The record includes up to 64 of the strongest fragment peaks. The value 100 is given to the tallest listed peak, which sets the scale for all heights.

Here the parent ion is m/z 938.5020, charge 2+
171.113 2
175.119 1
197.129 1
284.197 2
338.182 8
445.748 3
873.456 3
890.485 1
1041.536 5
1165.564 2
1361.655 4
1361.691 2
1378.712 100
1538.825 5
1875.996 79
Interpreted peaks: y1 +R (175.119), y2 +Y (338.182), y7 (890.485), y11 (1378.712), b2 +VA (171.113), b3 +I (284.197), b14 (1538.825), y7-NH3 (873.456), y9-NH3 (1165.564), y11-NH3 (1361.691), precursor (1875.996), internal PV (197.129)
Proposed sequence: VAIVDPVYEPVRAEYR, 0.90
PTMs: none; Elemental formula: C86H134N22O25; Precursor mass error: +0.2 ppm; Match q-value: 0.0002; Order not fixed by the main ion series: V1-A2, V4-D5, P6-E9, P10-E14

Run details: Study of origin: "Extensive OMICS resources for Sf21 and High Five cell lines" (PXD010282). Species listed for the study: Spodoptera frugiperda and Trichoplusia ni. Conditions of this sample: strain: High Five; material: cells; extract: tryptic peptides, high pH reversed-phase prefractionated; method: MaxQuant Andromeda peak list, HCD FTMS. Proteins were digested with trypsin. Fragment peaks have been charge-reduced to 1+ wherever their charge could be determined.